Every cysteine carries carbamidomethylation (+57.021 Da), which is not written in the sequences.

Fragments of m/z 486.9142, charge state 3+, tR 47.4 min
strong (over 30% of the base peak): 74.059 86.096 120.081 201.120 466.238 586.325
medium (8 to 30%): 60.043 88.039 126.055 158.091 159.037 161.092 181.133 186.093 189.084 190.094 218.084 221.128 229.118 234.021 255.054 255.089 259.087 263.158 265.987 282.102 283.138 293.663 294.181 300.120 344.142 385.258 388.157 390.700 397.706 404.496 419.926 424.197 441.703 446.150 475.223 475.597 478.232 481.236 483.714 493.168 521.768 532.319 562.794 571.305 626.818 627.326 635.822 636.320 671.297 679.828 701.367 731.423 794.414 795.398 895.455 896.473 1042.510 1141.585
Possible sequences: {"TSEVFTFDTQKR": "very strong"}
Elemental formula: C64H99N17O22 | Theoretical neutral mass: 1457.7151 Da | Precursor mass error: +3.9 ppm | Matched intensity: 34% | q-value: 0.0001 | Source protein: PGF-CTERM sorting domain-containing protein (HFX_2459, I3R7D4) | Residues whose order the peaks leave open: T1-S2, F7-D8, T9-R12
Explained peaks: a1 74.059, immonium F 120.081, y10++ 13C 636.320, y10++ 635.822, y8++ 521.768, b3-H2O 300.120, b2 189.084, p-NH3+++ 481.236, a2 161.092, y6++ 397.706, y9-NH3++ 562.794, y4 532.319, y7 895.455, y8 1042.510, y9++ 571.305, y9 1141.585, y6 794.414, y10-H2O++ 13C 627.326, y10-H2O++ 626.818, y1-NH3 158.091, immonium D 88.039

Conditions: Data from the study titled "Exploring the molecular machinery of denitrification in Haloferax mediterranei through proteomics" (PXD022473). The sample was obtained from Haloferax mediterranei ATCC 33500. Recorded for this sample: strain: R-4 (ATCC 33500); material: membrane fraction (detergent micelles); genotype: wild type; treatment: anaerobic with 50 mM nitrate (denitrifying); time: 6 days anaerobic incubation; medium: 20% salt water with 0.5% yeast extract; extract: Triton X-100 solubilised membrane proteins; method: reversed-phase peptide LC, positive ESI QTOF, Auto MS/MS. Protein cleavage by trypsin. MS2 fragmentation method: CID.